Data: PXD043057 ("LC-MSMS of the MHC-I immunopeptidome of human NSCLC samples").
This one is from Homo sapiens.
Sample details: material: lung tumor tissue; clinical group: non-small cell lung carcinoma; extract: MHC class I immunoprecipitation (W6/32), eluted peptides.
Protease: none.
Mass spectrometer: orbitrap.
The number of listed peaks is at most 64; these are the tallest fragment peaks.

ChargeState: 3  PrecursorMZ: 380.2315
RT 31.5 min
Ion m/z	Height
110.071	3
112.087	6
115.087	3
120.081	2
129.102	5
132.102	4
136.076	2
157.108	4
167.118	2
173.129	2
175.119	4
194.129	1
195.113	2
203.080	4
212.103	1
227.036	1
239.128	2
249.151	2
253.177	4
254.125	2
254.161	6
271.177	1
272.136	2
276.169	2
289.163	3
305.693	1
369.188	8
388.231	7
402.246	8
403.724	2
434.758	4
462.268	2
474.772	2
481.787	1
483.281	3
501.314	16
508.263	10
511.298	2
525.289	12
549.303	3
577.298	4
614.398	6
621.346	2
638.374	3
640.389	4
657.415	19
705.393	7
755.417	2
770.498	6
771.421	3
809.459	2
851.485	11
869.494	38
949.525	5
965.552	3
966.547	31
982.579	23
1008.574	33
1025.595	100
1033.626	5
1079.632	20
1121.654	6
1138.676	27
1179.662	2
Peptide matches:
1. RPDRLVNRL: 0.99
Mods: none
Mass error: -0.4 ppm
Explained intensity: 31%
Observed mass: 1137.673 Da
Fragment annotation:
mz,ion
112.087,immonium R-NH3
132.102,y1
254.161,b2
271.177,y2-NH3
369.188,b3
402.246,y3
434.758,y7-NH3++
483.281,y8-NH3++
501.314,y4
508.263,b4-NH3
525.289,b4
614.398,y5
621.346,b5-NH3
638.374,b5
770.498,y6
851.485,b7
965.552,y8-NH3
982.579,y8
1138.676,p